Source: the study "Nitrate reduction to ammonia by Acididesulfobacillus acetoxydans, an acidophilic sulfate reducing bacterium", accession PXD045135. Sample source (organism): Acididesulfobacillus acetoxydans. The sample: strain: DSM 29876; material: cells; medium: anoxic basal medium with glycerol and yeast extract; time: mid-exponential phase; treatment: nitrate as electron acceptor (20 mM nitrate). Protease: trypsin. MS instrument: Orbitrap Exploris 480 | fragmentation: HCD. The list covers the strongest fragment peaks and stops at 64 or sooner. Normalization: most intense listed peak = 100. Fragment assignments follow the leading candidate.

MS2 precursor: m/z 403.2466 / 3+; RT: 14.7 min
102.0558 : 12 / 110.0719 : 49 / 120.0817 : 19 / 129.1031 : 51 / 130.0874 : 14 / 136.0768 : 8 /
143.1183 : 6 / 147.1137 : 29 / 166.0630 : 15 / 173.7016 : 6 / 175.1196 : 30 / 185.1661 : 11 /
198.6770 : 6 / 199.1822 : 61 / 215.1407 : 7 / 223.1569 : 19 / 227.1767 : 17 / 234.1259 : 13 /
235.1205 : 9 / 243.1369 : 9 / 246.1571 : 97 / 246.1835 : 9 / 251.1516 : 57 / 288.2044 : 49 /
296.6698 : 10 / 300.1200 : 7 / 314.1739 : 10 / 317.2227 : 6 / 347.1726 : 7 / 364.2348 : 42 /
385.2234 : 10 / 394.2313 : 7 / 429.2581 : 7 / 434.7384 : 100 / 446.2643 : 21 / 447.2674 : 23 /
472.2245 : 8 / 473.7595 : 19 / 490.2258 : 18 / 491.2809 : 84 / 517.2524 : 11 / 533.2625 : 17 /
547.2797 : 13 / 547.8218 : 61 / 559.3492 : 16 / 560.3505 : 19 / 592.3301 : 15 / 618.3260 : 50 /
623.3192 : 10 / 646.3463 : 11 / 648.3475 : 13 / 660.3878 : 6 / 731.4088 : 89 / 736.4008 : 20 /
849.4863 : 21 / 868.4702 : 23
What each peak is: {"Imm-E": 102.0558, "Imm-H": 110.0719, "y1": 175.1196, "a2": 199.1822, "internal-LH-CO": 223.1569, "b2": 227.1767, "y2": 246.1571, "internal-LH": 251.1516, "internal-ILH": 364.2348, "y7++": 434.7384, "y4": 490.2258, "y8++": 491.2809, "y9++": 547.8218, "y5": 618.3260, "y6": 731.4088, "y7": 868.4702}
Proposed peptide: IILHLKEDAR
Match probability: 99%
Modifications: none
Chemical formula: C54H94N16O15
Calculated monoisotopic mass: 1206.7085 Da
Error: +7.9 ppm
Cleavages seen: 8 of 9
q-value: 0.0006
Order not fixed by the main ion series: E7-D8
Probably mixed in: SKTSEIIEAVK [z=3] - y1 147.1137, y2 246.1835, y3 317.2227, y4 446.2643, b5 533.2625, y5 559.3492, b6 646.3463